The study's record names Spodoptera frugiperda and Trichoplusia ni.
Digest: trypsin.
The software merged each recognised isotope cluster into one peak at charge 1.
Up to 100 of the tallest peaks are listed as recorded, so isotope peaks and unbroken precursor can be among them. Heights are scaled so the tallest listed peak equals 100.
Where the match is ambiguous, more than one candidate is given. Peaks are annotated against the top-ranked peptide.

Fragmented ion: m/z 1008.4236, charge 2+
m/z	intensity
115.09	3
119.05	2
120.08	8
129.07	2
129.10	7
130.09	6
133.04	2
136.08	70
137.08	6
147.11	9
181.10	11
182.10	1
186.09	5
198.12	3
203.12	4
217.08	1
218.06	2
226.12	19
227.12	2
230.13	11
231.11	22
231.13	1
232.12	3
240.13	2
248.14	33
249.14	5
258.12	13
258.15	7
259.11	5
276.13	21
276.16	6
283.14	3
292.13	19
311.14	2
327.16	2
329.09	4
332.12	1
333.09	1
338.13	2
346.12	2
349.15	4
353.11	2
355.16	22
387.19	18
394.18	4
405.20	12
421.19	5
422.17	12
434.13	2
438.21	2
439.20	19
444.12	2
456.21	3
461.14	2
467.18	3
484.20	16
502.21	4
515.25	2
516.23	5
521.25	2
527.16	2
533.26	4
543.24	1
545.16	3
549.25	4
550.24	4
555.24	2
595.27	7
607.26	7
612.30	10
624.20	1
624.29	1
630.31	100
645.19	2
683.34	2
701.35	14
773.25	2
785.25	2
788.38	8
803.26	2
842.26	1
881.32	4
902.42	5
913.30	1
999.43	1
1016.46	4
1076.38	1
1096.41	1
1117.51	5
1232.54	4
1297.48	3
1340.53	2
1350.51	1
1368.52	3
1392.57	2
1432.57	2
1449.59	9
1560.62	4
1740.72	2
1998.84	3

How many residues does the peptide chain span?
A total of 17 residues.

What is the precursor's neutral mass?
Take the m/z, subtract 1.00728, multiply what remains by 2, and you get 2014.833 Da.

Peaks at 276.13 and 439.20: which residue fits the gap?
Observed difference: 163.07. Matching residue: tyrosine (Y). Residue mass: 163.06.

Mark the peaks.
120.08 Imm-F
129.10 y1-H2O
130.09 y1-NH3
133.04 Imm-C(cam)
136.08 Imm-Y
137.08 Imm-Y isotope
147.11 y1
186.09 int(QG)
198.12 int(PQ-CO)
217.08 int(DT)
218.06 int(GC(+57.02))
226.12 int(PQ)
227.12 int(PQ) isotope
248.14 a2
249.14 a2 isotope
258.12 b2-H2O
258.15 y2-H2O
259.11 b2-NH3
276.13 b2
276.16 y2
283.14 int(FY-CO)
292.13 int(YQ)
311.14 int(FY)
333.09 int(GC(+57.02)D)
346.12 int(QGC(+57.02))
349.15 int(YQG)
355.16 int(PQE)
387.19 y3-H2O
405.20 y3
421.19 b3-H2O
422.17 b3-NH3
434.13 int(GC(+57.02)DT)
439.20 b3
461.14 int(QGC(+57.02)D)
484.20 int(PQEE)
515.25 y4-H2O
516.23 y4-NH3
533.26 y4
549.25 b4-H2O
607.26 b5-NH3
612.30 y5-H2O
630.31 y5
683.34 y6-H2O
701.35 y6
788.38 y7
881.32 b7-H2O
902.42 y8
1016.46 y9
1096.41 b9-H2O
1117.51 y10
1232.54 y11
1297.48 b11-H2O
1368.52 b12-H2O
1392.57 y12
1432.57 y13-NH3
1449.59 y13
1560.62 y14-NH3

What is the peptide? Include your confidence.
QFYQGC(+57.02)DTNNSAPQEEK (prob. 0.99)

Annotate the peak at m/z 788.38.
The annotation at m/z 788.38 is y7, which stands for the last 7 residues (SAPQEEK), charge 1+.

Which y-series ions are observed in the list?
y1, y2, y3, y4, y5, y6, y7, y8, y9, y10, y11, y12 and y13.